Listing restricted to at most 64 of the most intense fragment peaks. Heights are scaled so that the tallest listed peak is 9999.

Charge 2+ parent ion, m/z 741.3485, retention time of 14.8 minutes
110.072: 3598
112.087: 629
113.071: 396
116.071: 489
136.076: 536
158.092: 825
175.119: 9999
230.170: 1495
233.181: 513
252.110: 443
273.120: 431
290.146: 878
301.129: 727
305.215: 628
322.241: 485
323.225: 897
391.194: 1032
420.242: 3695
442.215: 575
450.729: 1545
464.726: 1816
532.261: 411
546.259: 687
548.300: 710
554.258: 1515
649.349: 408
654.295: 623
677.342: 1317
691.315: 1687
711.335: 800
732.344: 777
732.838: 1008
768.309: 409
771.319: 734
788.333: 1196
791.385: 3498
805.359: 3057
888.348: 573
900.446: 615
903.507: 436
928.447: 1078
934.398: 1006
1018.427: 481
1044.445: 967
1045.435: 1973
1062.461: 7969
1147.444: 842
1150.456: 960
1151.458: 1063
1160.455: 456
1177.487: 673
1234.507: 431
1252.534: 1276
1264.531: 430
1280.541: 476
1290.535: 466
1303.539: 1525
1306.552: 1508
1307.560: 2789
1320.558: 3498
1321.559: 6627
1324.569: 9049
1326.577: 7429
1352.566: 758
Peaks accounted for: y1 +R = 175.119 | y2 +D = 290.146 | y3 +T = 391.194 | y4 +Y = 554.258 | y5 +H = 691.315 | y6 +N = 805.359 | y7 +E = 934.398 | y8 +Q = 1062.461 | b1 +[TMTpro]-D = 420.242 | b2 +Q = 548.300 | b3 +E = 677.342 | b4 +N = 791.385 | b5 +H = 928.447 | b5^2+ = 464.726 | b6^2+ +Y = 546.259 | b8^2+ +TD = 654.295 | y1-NH3 = 158.092 | y2-NH3 = 273.120 | y6-NH3 = 788.333 | y8-H2O = 1044.445 | y8-NH3 = 1045.435 | a3 = 649.349 | a5 = 900.446 | prec-H2O^2+ = 732.344 | prec-NH3^2+ = 732.838 | internal NH = 252.110 | internal HY = 301.129 | immonium H = 110.072 | immonium R-NH3 = 112.087 | immonium Y = 136.076 | whole tag = 305.215
Top candidate: [TMTpro]-DQENHYTDR (99%)
Precursor error: -2.9 ppm
Intensity explained: 52%
Cleavages seen: 8 of 8
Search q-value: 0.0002
Measured neutral mass: 1480.682 Da
Order taken from the database: none

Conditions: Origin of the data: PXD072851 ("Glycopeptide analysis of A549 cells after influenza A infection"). Cells lysed in strong lysis buffer, trypsin digestion, TMT labelling, glycopeptide enrichment with phenylboronic acid beads (glyco proteome), off-line pre-fractionation, nano-LC-MS/MS on Orbitrap (Q Exactive Plus / Exploris 480). Experimental condition: organism: Homo sapiens; influenza A virus; strain: A549; material: cells; fraction: F14. Enzyme used for proteolysis: trypsin. Tandem mass spectra were obtained by HCD.